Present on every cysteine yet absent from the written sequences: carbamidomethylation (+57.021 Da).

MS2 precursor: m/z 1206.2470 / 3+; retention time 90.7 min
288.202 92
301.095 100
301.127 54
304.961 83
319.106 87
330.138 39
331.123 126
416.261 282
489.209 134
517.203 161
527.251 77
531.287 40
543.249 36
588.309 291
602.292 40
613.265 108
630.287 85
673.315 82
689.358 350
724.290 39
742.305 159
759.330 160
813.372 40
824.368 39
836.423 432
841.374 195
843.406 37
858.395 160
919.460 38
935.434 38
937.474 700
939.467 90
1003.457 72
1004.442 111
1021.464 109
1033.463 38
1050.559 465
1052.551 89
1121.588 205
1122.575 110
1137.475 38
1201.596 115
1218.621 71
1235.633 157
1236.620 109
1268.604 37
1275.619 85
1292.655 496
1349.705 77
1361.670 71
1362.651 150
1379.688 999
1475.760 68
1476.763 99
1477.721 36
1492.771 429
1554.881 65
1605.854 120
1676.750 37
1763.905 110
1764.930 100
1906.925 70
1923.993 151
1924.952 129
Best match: TDNWLEVYGAETSNICGTLISGNALTFTGDQLR, 0.99
Mods: only the fixed ones | Calculated monoisotopic mass: 3615.7151 Da | Mass error: +1.1 ppm | Taxon: Dreissena polymorpha | Precursor neutral mass: 3615.719 Da | Order not fixed by the main ion series: T1-N3, G9-T18, L32-R33
Annotated peaks:
1379.688: y13
937.474: y8
1292.655: y12
1050.559: y9
836.423: y7
1492.771: y14
689.358: y6
588.309: y5
416.261: y3
1121.588: y10
841.374: b7-NH3
517.203: b4
759.330: b6
858.395: b7
742.305: b6-NH3
1235.633: y11
1362.651: y13-NH3
489.209: a4
331.123: b3
1605.854: y15
1004.442: b8-NH3
1021.464: b8
613.265: b5-NH3
301.095: internal CGT-H2O
1476.763: y14-NH3 iso1
288.202: y2
319.106: internal CGT
1275.619: y12-NH3
630.287: b5
1003.457: b8-H2O
1218.621: y11-NH3
1361.670: y13-H2O
1906.925: y18-NH3
1475.760: y14-NH3
301.127: internal NW
602.292: a5
531.287: y4
330.138: internal SGNA
919.460: y8-H2O
1676.750: b15-NH3

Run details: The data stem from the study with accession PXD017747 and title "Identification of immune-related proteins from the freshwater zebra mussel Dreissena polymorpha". Sample organism: Dreissena polymorpha. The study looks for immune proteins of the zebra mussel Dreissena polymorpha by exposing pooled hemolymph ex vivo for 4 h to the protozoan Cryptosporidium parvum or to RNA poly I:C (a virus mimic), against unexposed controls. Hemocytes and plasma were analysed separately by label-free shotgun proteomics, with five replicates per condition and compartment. Digestion: trypsin. Acquisition instrument: Q Exactive HF.